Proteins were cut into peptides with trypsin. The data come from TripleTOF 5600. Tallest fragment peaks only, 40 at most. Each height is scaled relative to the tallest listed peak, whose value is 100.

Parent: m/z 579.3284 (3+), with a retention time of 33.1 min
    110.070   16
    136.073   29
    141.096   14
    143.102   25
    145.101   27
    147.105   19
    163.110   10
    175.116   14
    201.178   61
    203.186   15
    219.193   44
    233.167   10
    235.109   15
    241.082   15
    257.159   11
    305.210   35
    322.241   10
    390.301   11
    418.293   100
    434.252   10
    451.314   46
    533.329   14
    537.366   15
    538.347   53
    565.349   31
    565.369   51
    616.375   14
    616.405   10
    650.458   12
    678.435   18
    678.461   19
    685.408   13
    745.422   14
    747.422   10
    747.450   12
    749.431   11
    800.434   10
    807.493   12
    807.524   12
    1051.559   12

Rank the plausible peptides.
(itraq8)-IFIEEDFSK(itraq8) (confidence 99%)

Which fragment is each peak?
m/z 451.314: y1
m/z 538.347: y2
m/z 685.408: y3
m/z 800.434: y4
m/z 418.293: b1
m/z 565.369: b2
m/z 678.461: b3
m/z 807.493: b4
m/z 1051.559: b6
m/z 390.301: a1
m/z 537.366: a2
m/z 650.458: a3
m/z 305.210: whole tag

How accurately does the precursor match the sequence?
From the calculated m/z, 579.3291, an error of -1.1 ppm follows.

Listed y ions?
y1, y2, y3 and y4.

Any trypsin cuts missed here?
Missed cleavages: none.

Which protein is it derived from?
TLDc domain-containing protein (Ahy_B10g104378, A0A444X5B2), residues 431 to 439; the same sequence is also encoded elsewhere (other genes: 1).